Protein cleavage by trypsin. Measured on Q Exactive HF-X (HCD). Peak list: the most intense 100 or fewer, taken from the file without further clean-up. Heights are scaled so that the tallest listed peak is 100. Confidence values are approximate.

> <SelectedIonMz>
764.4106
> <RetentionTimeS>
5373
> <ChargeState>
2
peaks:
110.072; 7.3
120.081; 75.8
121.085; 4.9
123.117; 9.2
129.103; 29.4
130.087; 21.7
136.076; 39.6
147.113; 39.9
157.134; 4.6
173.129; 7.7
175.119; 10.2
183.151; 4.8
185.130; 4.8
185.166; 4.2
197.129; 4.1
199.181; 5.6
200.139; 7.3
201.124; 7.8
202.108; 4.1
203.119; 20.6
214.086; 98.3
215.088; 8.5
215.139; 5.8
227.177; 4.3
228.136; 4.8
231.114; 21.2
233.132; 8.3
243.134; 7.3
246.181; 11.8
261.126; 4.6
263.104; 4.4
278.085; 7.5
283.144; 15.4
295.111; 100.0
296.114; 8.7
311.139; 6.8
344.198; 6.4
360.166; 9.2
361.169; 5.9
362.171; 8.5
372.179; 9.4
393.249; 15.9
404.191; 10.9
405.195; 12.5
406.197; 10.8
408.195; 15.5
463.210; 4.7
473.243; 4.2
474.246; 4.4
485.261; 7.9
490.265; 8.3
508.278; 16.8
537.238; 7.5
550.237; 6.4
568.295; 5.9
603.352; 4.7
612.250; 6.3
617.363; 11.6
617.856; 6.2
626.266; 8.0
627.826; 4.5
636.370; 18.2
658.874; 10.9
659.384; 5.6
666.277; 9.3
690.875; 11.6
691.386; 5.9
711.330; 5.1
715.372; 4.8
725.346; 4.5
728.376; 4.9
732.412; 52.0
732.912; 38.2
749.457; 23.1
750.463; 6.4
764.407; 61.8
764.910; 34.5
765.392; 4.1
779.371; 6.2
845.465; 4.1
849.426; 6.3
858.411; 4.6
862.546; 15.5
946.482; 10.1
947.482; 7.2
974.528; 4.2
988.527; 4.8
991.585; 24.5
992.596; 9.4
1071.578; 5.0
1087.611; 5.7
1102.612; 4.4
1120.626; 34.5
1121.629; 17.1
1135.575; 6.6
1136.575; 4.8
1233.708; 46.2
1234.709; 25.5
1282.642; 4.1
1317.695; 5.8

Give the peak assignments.
147.113 is y1+ +K | 246.181 is y2+ +V | 393.249 is y3+ +F | 508.278 is y4+ +D | 636.370 is y5+ +K | 749.457 is y6+ +L | 862.546 is y7+ +I | 991.585 is y8+ +E | 1120.626 is y9+ +E | 1233.708 is y10+ +I | 617.363 is y10++ | 690.875 is y11++ +M[Oxidation] | 295.111 is b2+ +FM[Oxidation] | 408.195 is b3+ +I | 537.238 is b4+ +E | 666.277 is b5+ +E | 779.371 is b6+ +I | 1135.575 is b9+ +LKD | 568.295 is b9++ | 1282.642 is b10+ +F | 129.103 is y1-H2O+ | 130.087 is y1-NH3+ | 490.265 is y4-H2O+ | 1102.612 is y9-H2O+ | 658.874 is y11-CH4SO++ | 231.114 is b2-CH4SO+ | 344.198 is b3-CH4SO+ | 473.243 is b4-CH4SO+ | 715.372 is b6-CH4SO+ | 1071.578 is b9-CH4SO+ | 732.412 is precursor-CH4SO++ | 764.407 is precursor++ | 199.181 is internal-IL-CO | 215.139 is internal-IE-CO | 227.177 is internal-IL | 233.132 is internal-M[Oxidation]I-CO | 243.134 is internal-IE | 261.126 is internal-M[Oxidation]I | 263.104 is internal-DF | 362.171 is internal-DFV | 372.179 is internal-IEE | 485.261 is internal-IEEI | 120.081 is immonium F | 121.085 is immonium F iso1 | 296.114 is b2+ iso1 | 732.912 is precursor-CH4SO++ iso1 | 750.463 is y6+ iso1 | 764.910 is precursor++ iso1 | 992.596 is y8+ iso1 | 1121.629 is y9+ iso1 | 1136.575 is b9+ iso1 | 1234.709 is y10+ iso1

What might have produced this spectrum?
FM[Oxidation]IEEILKDFVK, 99%

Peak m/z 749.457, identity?
m/z 749.457 = y6+; the last 6 residues (LKDFVK), charge 1+.

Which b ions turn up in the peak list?
b2, b3, b4, b5, b6, b9 and b10.

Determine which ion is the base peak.
That peak, m/z 295.111, is b2+: the first 2 residues (FM), charge 1+.